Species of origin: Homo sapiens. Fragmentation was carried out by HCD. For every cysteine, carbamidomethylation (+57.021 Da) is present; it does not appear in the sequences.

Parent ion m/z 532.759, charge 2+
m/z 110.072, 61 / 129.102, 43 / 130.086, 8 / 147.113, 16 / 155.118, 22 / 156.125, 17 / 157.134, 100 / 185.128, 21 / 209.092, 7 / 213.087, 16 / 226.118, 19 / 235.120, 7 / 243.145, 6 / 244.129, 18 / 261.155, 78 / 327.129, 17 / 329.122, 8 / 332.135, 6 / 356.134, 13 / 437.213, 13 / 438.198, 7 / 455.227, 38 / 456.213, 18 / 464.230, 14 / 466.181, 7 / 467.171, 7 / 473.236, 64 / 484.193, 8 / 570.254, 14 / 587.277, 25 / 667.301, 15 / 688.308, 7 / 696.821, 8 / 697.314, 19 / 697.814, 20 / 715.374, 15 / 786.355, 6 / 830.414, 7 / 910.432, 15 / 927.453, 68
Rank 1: HPDKNPDNK [99%]
PTMs: none | Formula: C44H69N15O16 | Share of listed intensity explained: 65% | Bonds covered: 7 of 8 | Neutral mass: 1063.503 Da | Order not fixed by the main ion series: P6-D7
Assigned peaks: y1 +K 147.11, y2 +N 261.16, y4 +PD 473.24, y5 +N 587.28, y6 +K 715.37, y8 +PD 927.45, y8^2 464.23, b2 +HP 235.12, y1-18 129.10, y1-17 130.09, y2-18 243.15, y2-17 244.13, y4-18 455.23, y4-17 456.21, y5-17 570.25, y8-17 910.43, b3-18 332.14, b7-18 786.36, int(PD) 213.09, int(NPD) 327.13, int(PDKNPD) 667.30, imm(H) 110.07